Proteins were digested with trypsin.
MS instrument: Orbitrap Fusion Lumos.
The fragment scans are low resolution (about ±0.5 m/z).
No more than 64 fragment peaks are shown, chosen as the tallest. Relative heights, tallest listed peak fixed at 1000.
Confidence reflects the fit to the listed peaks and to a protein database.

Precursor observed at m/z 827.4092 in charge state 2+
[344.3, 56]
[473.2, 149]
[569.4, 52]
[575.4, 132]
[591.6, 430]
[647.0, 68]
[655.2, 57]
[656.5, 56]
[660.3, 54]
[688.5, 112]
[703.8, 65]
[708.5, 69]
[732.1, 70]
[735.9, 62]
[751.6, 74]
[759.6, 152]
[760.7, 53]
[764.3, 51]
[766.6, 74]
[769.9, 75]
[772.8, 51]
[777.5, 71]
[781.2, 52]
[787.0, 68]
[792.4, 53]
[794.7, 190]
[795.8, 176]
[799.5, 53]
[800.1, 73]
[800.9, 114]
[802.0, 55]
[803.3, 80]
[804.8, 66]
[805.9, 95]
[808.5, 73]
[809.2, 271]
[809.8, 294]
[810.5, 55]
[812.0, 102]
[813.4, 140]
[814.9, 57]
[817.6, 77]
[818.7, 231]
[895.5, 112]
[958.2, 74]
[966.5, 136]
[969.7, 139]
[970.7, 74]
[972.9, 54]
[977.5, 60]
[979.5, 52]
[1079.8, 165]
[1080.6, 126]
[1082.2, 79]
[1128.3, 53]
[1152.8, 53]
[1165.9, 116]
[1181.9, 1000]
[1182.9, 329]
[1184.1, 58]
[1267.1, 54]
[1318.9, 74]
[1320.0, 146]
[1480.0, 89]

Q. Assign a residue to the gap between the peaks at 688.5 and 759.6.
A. The peaks are 71.1 apart, matching alanine (A) with residue mass 71.0.

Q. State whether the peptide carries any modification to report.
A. Modifications to report: none.

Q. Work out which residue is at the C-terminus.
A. Residue: arginine (R).

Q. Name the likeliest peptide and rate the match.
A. DDLEPDPLAIQNSAR [near certain]

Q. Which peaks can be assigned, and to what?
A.
- b3, 344.3
- b4, 473.2
- y5, 575.4
- y11^2, 591.6
- y6, 688.5
- y7, 759.6
- y7 isotope, 760.7
- parent-H2O^2, 818.7
- b8, 895.5
- b9, 966.5
- y9, 969.7
- y9 isotope, 970.7
- b10, 1079.8
- b10 isotope, 1080.6
- y11, 1181.9
- y11 isotope, 1182.9
- b14, 1480.0